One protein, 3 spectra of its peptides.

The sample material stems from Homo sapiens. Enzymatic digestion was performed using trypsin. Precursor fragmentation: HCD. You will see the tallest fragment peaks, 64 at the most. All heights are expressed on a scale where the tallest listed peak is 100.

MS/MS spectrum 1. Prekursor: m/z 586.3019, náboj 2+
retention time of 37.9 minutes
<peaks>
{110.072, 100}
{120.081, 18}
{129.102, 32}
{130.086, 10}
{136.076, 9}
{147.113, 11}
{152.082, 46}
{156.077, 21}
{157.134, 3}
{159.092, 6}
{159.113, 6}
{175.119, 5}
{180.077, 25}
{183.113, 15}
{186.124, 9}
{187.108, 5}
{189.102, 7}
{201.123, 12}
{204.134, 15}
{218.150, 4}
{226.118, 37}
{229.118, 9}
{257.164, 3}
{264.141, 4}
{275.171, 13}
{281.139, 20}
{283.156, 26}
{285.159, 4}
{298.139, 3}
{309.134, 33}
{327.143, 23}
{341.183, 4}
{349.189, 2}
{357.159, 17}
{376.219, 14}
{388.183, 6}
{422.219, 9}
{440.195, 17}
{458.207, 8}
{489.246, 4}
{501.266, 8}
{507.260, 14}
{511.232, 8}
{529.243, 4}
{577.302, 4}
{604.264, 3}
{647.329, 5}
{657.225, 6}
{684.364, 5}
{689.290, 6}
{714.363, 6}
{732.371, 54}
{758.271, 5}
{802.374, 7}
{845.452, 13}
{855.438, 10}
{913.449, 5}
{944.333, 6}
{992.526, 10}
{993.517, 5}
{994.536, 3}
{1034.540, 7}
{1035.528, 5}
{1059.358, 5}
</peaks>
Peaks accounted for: 110.072 [immonium H]; 120.081 [immonium F]; 129.102 [y1-H2O]; 130.086 [y1-NH3]; 147.113 [y1]; 152.082 [a1]; 180.077 [b1]; 186.124 [y2-H2O]; 187.108 [y2-NH3]; 204.134 [y2]; 226.118 [internal-PQ]; 275.171 [y3]; 309.134 [b2-H2O]; 327.143 [b2]; 357.159 [internal-PQM]; 376.219 [y4]; 422.219 [b3-H2O]; 458.207 [internal-PQMT]; 489.246 [y5-H2O]; 507.260 [y5]; 529.243 [internal-PQMTA]; 647.329 [b5-H2O]; 714.363 [y7-H2O]; 732.371 [y7]; 845.452 [y8]; 992.526 [y9]
Sequence: (+42.01)-HFIPQMTAGK
Certainty: 99%

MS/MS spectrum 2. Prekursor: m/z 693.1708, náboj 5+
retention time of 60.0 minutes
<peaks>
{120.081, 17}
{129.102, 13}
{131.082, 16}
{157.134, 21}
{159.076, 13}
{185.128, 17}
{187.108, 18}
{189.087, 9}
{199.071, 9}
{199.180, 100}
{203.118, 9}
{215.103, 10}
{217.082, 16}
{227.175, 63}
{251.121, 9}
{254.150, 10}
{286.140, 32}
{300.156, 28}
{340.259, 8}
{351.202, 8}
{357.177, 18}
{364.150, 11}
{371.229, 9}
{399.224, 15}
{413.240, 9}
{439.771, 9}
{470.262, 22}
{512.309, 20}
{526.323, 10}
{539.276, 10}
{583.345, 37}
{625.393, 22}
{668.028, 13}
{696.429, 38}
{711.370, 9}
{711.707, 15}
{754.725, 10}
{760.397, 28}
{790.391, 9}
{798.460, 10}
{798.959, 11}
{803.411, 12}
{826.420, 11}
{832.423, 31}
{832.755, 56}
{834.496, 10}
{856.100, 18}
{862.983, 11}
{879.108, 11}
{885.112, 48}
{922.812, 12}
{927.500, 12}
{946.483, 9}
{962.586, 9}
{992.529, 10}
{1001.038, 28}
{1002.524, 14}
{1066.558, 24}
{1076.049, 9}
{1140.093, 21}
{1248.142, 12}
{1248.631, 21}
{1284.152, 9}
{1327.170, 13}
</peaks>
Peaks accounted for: 120.081 [immonium F]; 129.102 [y1-H2O]; 131.082 [internal-SA-CO]; 157.134 [internal-IA-CO]; 159.076 [internal-SA]; 185.128 [internal-IA]; 187.108 [y2-NH3]; 189.087 [internal-SE-CO]; 199.071 [internal-SE-H2O]; 199.180 [a2]; 215.103 [internal-DV]; 217.082 [internal-SE]; 227.175 [b2]; 286.140 [internal-ADV]; 300.156 [internal-IAD]; 340.259 [b3]; 351.202 [y3]; 357.177 [internal-ADVA]; 364.150 [internal-SEF]; 371.229 [internal-VAIS]; 399.224 [internal-IADV]; 413.240 [internal-LIAD]; 526.323 [b5]; 625.393 [b6]; 696.429 [b7]; 711.370 [y17+++]; 711.707 [y17+++ isotope]; 760.397 [y18+++]; 798.460 [y13++]; 798.959 [y13++ isotope]; 803.411 [y19+++]; 832.423 [y20+++]; 832.755 [y20+++ isotope]; 834.496 [y7]; 856.100 [y21+++]; 862.983 [y14++]; 885.112 [y22+++]; 922.812 [y23+++]; 927.500 [y15++]; 946.483 [y24+++]; 962.586 [y8]; 992.529 [y16-NH3++]; 1001.038 [y16++]; 1066.558 [y17++]; 1140.093 [y18++]; 1327.170 [y22++]
Sequence: LLIADVAISASEFMFEETRNYVKQRKAFGK
Certainty: 99%

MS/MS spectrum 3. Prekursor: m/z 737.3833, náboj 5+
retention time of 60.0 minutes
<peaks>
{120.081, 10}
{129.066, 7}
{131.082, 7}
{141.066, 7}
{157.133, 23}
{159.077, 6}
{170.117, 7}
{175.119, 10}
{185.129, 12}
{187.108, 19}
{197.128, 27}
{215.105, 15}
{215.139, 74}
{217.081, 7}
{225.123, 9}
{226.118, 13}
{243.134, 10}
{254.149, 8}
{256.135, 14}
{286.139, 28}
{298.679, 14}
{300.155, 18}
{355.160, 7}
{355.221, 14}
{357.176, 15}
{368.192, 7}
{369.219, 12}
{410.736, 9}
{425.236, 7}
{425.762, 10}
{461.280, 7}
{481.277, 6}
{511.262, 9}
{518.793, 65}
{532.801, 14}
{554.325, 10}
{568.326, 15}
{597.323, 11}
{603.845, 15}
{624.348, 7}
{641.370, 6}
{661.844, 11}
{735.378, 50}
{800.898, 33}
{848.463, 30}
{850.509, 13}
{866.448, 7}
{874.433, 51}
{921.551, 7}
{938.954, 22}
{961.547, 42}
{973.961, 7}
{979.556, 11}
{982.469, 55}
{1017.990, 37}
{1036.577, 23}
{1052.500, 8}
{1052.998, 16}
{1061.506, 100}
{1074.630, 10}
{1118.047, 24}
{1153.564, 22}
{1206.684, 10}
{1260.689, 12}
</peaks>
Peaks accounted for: 120.081 [immonium F]; 131.082 [internal-SA-CO]; 141.066 [internal-SA-H2O]; 157.133 [internal-IA-CO]; 159.077 [internal-SA]; 175.119 [y1]; 185.129 [internal-IA]; 215.139 [a2]; 217.081 [internal-SE]; 225.123 [b2-H2O]; 226.118 [internal-PQ]; 243.134 [b2]; 286.139 [internal-ADV]; 300.155 [internal-IAD]; 355.160 [internal-PQE]; 357.176 [internal-ADVA]; 368.192 [b6-H2O++]; 481.277 [b8-H2O++]; 511.262 [internal-PQER]; 532.801 [y8++]; 597.323 [y9++]; 624.348 [internal-PQERL]; 661.844 [y10++]; 735.378 [y11++]; 800.898 [y12++]; 848.463 [b7-H2O]; 874.433 [y13++]; 938.954 [y14++]; 961.547 [b8-H2O]; 973.961 [y15-NH3++]; 979.556 [b8]; 982.469 [y15++]; 1017.990 [y16++]; 1052.500 [y17-H2O++]; 1052.998 [y17-NH3++]; 1061.506 [y17++]; 1074.630 [b9-H2O]; 1118.047 [y18++]; 1153.564 [y19++]; 1260.689 [b11-H2O]
Sequence: ELPQERLLIADVAISASEFMFEETRNYVKQR
Certainty: 99%

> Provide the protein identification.
Long-chain specific acyl-CoA dehydrogenase, mitochondrial (ACADL, P28330).

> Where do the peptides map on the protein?
HFIPQMTAGK (156-165), ELPQERLLIADVAISASEFMFEETRNYVKQR (287-317), LLIADVAISASEFMFEETRNYVKQRKAFGK (293-322).

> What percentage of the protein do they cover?
Sequence coverage: 46/430 residues, 11%.